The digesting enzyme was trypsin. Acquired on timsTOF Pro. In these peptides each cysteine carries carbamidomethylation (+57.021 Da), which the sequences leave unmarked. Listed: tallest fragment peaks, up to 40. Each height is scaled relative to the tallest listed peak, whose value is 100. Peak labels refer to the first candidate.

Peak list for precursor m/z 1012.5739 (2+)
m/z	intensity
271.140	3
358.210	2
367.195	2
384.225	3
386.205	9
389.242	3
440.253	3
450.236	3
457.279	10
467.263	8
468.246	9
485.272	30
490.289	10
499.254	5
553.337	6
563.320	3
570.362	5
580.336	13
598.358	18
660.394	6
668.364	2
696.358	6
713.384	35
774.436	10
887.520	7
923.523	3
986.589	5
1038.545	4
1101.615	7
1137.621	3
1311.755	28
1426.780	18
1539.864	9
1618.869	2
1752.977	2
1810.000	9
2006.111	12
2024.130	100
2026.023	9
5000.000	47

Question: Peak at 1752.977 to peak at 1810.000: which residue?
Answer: Between the peaks lies a gap of 57.023, matching glycine (G), for which the residue mass is 57.021.

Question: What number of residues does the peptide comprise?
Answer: The peptide has 19 residues.

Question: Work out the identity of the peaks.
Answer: 271.140: GNV internal | 358.210: a4 | 384.225: LGNV internal | 386.205: b4 | 389.242: y3 | 457.279: a5 | 467.263: b5-H2O | 468.246: b5-NH3 | 485.272: b5 | 490.289: y4 | 570.362: a6 | 598.358: b6 | 660.394: y6 | 696.358: b7-NH3 | 713.384: b7 | 774.436: y7 | 887.520: y8 | 923.523: b9 | 986.589: y9 | 1038.545: b10 | 1101.615: y10 | 1137.621: b11 | 1311.755: y12 | 1426.780: y13 | 1539.864: y14 | 1618.869: b16-NH3 | 1752.977: y16 | 1810.000: y17 | 2024.130: prec

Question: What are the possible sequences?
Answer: TLGNVIDPLDVINGITLEK
Assignment confidence: 0.99

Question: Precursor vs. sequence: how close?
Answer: The computed m/z is 1012.5673; the error is therefore +6.5 ppm.

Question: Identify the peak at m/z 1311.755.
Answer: m/z: 1311.755 | Ion: y12 | Description: the last 12 residues (PLDVINGITLEK), charge 1+